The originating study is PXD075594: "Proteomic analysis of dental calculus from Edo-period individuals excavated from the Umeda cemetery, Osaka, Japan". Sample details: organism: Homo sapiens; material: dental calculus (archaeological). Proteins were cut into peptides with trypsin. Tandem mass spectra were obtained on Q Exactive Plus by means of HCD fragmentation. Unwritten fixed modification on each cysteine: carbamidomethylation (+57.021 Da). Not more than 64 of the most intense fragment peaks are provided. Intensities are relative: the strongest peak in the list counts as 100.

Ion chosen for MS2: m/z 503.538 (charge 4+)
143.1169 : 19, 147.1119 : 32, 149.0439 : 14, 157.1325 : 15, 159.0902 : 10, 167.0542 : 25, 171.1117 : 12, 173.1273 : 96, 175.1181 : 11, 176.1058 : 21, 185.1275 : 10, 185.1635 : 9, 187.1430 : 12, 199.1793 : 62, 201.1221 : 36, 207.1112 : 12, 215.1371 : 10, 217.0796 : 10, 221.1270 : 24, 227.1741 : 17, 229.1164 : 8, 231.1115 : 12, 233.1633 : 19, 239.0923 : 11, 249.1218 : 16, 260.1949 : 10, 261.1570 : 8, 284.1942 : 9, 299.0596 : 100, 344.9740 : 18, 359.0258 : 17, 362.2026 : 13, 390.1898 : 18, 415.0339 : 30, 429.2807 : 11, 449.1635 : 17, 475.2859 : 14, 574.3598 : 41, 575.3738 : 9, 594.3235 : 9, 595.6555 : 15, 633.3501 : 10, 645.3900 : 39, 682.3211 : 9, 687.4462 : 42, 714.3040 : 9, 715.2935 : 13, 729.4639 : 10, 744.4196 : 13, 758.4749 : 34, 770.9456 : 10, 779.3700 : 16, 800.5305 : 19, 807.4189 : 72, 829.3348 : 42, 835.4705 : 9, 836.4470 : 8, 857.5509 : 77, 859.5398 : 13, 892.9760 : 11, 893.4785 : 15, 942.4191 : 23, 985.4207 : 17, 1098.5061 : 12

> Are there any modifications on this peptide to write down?
No, none to report.

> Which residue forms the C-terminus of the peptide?
Lysine, i.e. K.

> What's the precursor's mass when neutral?
2010.123 Da, from (m/z − 1.00728) × 4.

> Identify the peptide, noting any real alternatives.
ILDEGRAGENVGLLLRGTK [0.99]

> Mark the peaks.
147.1119,y1
199.1793,a2
227.1741,b2
284.1942,internal GLL
429.2807,y8 2+
574.3598,y5
595.6555,y17 3+
633.3501,y18 3+
687.4462,y6
770.9456,y15 2+
800.5305,y7
835.4705,y16 2+
857.5509,y8
892.9760,y17 2+
893.4785,y17 2+ iso1
Further peaks fit a co-eluting peptide: FTIAVINTK, charge 2, m/z 503.80; its peaks: b2 249.1218, b3 362.2026, y4 475.2859, b6 645.3900, y7 758.4749